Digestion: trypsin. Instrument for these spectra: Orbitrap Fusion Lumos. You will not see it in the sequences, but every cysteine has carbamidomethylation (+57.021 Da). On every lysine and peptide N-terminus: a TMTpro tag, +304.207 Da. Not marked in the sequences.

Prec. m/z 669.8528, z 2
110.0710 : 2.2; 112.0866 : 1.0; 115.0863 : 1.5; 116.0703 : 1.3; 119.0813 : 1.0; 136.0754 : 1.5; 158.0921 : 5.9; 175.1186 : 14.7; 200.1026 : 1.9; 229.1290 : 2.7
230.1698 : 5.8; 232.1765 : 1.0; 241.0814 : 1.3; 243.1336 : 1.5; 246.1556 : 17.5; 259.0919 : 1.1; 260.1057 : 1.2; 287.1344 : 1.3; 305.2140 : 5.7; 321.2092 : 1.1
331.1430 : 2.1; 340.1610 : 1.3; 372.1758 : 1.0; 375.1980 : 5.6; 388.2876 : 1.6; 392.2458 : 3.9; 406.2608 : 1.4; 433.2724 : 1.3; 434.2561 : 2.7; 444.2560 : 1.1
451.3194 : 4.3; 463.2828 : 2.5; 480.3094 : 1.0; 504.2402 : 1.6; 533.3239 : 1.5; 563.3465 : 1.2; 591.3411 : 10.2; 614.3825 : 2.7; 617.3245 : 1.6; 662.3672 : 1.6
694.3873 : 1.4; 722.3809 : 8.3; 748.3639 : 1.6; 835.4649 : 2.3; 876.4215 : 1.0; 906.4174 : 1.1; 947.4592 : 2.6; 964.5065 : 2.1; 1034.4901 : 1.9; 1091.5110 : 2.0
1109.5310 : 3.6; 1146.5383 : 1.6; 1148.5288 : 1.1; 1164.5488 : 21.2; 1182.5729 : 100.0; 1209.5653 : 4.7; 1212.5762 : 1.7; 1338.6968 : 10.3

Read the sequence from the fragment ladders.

The precursor has m/z 669.8528 and charge 2+, which gives a neutral mass of 1337.691 Da.

The y ions, taken from the C-terminus, build up from water plus a proton (19.018):
y1 175.1186: +156.1008 = R
y2 246.1556: +71.0370 = A
y3 375.1980: +129.0424 = E
y4 504.2402: +129.0422 = E
y5 617.3245: +113.0843 = L/I
y6 748.3639: +131.0394 = M
y7 876.4215: +128.0576 = Q
y8 947.4592: +71.0377 = A
Subtracting the last y ion from MH+: 391.24 = S with the terminal +304.21

b series, N-terminal end first, starting from the mass of a proton (1.007):
b1 392.2458: +391.2385 = S with the terminal +304.21
b2 463.2828: +71.0370 = A
b3 591.3411: +128.0583 = Q
b4 722.3809: +131.0398 = M
b5 835.4649: +113.0840 = L/I
b6 964.5065: +129.0416 = E
(MH+ - H2O) less the final b ion: 356.18 = an open gap

The match is the peptide SAQMLEEAR. Its calculated mass is 1337.693 Da. Telling L from I takes more than these masses.

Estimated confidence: 0.99
Peak assignments: y2+ at 246.1556, y1+ at 175.1186, prec+ at 1338.6968, b3+ at 591.3411, b4+ at 722.3809, y1-NH3+ at 158.0921, whole tag at 305.2140, y3+ at 375.1980, b1+ at 392.2458, y2-NH3+ at 229.1290, y8+ at 947.4592, b2+ at 463.2828, b5+ at 835.4649, b6+ at 964.5065, int(AQM) at 331.1430, y5+ at 617.3245, y4+ at 504.2402, y6+ at 748.3639, a4+ at 694.3873, a3+ at 563.3465, immonium R-NH3 at 112.0866, int(LEE) at 372.1758, y7+ at 876.4215